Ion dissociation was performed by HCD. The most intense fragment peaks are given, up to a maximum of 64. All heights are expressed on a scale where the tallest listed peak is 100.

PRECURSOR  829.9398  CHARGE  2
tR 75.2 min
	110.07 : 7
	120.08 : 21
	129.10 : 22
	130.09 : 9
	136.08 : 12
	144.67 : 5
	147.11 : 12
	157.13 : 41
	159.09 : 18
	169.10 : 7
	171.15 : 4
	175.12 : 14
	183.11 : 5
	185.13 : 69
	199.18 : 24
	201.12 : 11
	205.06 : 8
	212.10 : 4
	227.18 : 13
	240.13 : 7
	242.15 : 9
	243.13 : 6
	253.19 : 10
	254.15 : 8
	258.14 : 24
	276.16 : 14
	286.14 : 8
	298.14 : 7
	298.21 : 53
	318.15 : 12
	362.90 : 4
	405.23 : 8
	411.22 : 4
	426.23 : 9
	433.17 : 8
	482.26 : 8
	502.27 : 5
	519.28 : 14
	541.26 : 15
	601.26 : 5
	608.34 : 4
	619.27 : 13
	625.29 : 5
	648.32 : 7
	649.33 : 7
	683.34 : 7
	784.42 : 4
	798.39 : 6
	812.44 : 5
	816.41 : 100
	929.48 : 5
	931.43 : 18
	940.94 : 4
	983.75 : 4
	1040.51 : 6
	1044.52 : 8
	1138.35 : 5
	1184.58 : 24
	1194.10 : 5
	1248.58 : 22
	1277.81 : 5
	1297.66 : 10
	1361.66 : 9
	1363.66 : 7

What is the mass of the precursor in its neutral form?
It comes to 1657.865 Da, via (m/z − 1.00728) × 2.

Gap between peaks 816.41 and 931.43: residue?
The gap equals 115.02 and corresponds to aspartate (D), which has a residue mass of 115.03.

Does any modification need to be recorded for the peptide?
Yes, this peptide carries oxidation on M6.

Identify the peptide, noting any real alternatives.
1. AILLGM[+15.9949]LDPAEKDEK | 0.99

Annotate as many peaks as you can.
129.10 is y1-18, 130.09 is y1-17, 147.11 is y1, 157.13 is a2, 169.10 is internal PA, 185.13 is b2, 199.18 is internal IL-28, 205.06 is internal GM[+15.9949], 227.18 is internal IL, 258.14 is y2-18, 276.16 is y2, 298.14 is internal PAE, 298.21 is b3, 318.15 is internal LGM[+15.9949], 426.23 is internal PAEK, 433.17 is internal GM[+15.9949]LD, 519.28 is y4, 541.26 is internal PAEKD, 648.32 is y5, 798.39 is y7-18, 816.41 is y7, 931.43 is y8, 1044.52 is y9, 1184.58 is y11-64, 1248.58 is y11, 1297.66 is y12-64, 1361.66 is y12

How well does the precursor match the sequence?
m/z (calc) = 829.9371; error = +3.2 ppm.

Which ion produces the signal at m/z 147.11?
m/z 147.11 represents y1, namely the last residue (K), charge 1+.

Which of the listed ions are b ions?
b2 and b3.

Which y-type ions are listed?
y1, y2, y4, y5, y7, y8, y9, y11 and y12.